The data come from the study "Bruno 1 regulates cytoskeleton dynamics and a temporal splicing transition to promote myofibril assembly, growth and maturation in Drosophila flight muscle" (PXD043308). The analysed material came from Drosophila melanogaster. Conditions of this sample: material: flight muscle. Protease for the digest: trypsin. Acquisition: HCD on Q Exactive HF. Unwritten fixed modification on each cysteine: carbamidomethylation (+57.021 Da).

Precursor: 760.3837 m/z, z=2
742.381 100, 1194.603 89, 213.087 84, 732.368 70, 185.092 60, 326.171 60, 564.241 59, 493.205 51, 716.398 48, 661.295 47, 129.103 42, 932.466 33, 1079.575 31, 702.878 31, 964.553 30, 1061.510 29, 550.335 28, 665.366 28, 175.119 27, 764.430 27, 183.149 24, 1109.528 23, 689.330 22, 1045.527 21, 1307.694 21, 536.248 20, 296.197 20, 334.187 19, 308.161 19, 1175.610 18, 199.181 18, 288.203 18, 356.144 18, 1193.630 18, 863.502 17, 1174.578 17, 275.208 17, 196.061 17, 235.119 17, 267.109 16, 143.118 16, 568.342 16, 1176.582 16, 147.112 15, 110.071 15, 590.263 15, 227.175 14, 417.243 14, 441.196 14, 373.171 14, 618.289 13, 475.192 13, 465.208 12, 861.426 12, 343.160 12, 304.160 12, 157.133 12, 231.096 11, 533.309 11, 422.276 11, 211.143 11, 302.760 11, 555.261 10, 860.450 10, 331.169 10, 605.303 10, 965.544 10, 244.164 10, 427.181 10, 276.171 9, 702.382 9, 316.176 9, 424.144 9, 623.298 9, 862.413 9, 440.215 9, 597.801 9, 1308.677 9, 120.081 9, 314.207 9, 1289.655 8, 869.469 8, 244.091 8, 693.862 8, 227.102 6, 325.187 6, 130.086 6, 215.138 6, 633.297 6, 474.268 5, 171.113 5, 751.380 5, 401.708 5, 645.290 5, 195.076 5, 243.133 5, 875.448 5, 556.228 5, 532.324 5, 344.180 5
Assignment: DPLN[Deamidated]DTVVDQFKK
Posterior probability: 99%
Modifications: deamidation on N4; Mass error: -2.5 ppm; Share of listed intensity explained: 38%; Cleavages seen: 12 of 12; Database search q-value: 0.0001; Observed mass: 1518.753 Da; Order taken from the database: none
Fragment ions: 120.081 is imm(F), 129.103 is y1-H2O, 130.086 is y1-NH3, 147.112 is y1, 185.092 is a2, 195.076 is b2-H2O, 213.087 is b2, 275.208 is y2, 308.161 is b3-H2O, 326.171 is b3, 343.160 is internal VDQ, 422.276 is y3, 441.196 is b4, 474.268 is y8-NH3(2+), 532.324 is y4-H2O, 533.309 is y4-NH3, 550.335 is y4, 556.228 is b5, 597.801 is y10(2+), 665.366 is y5, 693.862 is y12-H2O(2+), 702.878 is y12(2+), 751.380 is precursor-H2O(2+), 764.430 is y6, 863.502 is y7, 964.553 is y8, 1079.575 is y9, 1176.582 is y10-H2O, 1194.603 is y10, 1289.655 is y11-H2O, 1307.694 is y11